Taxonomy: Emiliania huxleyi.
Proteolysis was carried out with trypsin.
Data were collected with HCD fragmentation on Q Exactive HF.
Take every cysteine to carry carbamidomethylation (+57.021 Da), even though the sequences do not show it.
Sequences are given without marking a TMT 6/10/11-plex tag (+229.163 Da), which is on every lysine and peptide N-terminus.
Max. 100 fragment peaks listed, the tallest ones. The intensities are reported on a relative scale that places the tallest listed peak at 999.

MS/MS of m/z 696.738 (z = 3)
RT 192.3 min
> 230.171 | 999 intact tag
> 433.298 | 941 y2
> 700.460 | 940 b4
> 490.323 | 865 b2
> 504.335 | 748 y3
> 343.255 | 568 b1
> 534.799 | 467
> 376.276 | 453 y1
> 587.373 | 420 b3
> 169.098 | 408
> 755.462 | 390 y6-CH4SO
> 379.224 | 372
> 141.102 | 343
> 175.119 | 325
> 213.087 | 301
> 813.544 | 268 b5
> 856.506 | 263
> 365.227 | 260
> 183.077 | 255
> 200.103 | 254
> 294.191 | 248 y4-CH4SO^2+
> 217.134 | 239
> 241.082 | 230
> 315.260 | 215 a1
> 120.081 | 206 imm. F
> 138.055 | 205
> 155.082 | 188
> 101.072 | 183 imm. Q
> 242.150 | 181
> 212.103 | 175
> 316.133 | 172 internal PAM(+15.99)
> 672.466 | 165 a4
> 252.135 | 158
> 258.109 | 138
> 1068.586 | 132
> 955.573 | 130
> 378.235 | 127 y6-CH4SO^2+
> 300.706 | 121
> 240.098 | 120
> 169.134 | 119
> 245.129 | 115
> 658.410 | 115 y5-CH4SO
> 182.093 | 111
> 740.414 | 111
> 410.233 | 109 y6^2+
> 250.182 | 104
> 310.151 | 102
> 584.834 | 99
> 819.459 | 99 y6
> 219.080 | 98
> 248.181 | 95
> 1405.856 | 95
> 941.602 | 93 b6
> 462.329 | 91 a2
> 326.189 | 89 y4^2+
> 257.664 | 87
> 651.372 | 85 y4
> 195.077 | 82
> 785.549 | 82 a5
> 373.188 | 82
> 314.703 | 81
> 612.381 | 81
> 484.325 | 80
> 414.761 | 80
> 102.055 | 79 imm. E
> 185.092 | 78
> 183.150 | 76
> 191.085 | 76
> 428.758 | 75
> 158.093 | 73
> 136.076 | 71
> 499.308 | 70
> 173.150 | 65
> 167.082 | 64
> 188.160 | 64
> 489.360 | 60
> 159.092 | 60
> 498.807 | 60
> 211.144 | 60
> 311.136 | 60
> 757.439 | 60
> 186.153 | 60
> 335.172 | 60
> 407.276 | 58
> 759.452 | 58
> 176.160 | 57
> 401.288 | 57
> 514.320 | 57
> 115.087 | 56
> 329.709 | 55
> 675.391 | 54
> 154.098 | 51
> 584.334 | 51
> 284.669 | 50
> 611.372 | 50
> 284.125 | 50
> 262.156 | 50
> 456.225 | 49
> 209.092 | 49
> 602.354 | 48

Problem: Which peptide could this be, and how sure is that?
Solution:
* LFPLIQAQEPAM(+15.99)AGK (0.99)

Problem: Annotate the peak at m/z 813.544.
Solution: The peak at m/z 813.544 is b5: the first 5 residues (LFPLI), charge 1+.